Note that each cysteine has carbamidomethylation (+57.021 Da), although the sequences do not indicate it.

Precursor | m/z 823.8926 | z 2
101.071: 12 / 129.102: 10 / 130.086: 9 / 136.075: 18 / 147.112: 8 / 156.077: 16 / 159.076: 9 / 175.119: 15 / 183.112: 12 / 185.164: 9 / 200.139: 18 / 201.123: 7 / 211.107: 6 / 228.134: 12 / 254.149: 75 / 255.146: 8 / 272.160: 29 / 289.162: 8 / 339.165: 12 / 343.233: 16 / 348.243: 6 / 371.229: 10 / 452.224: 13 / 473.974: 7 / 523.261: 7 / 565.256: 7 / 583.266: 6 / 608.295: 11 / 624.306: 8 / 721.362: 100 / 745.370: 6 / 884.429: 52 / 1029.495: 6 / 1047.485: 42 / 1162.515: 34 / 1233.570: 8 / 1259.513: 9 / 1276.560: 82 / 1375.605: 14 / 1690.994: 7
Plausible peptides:
1. ASLVNDYYPTAYNR, confident
Elemental formula: C74H107N19O24 | Calculated mass: 1645.7736 Da | Precursor error: -1.8 ppm | Protein: glucan 1,3-beta-glucosidase (MARPO_0023s0008, A0A2R6XC23) | Protein positions: 221-234
Fragment annotation: 175.12 y(1)+ | 289.16 y(2)+ | 452.22 y(3)+ | 523.26 y(4)+ | 624.31 y(5)+ | 721.36 y(6)+ | 884.43 y(7)+ | 1047.49 y(8)+ | 1162.52 y(9)+ | 1276.56 y(10)+ | 159.08 b(2)+ | 272.16 b(3)+ | 371.23 b(4)+ | 254.15 b(3)-H2O+ | 583.27 b(6)-NH3+ | 343.23 a(4)+ | 183.11 int. SL-H2O | 201.12 int. SL | 136.08 Y immonium

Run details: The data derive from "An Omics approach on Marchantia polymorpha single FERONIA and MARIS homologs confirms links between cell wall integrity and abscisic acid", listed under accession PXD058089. The sample under study is from Marchantia polymorpha. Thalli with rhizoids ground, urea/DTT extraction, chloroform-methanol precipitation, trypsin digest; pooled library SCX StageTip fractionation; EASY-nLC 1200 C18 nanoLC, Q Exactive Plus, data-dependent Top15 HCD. Experimental condition: run type: fraction series; material: thallus with rhizoids; pooled conditions: Tak-1, Tak-2, Mpfer-1, Mpmri-1; extract: strong cation exchange fractionation; fraction: SCX fraction 5. The enzyme used for digestion was trypsin. Instrument = Q Exactive Plus; fragmentation = HCD.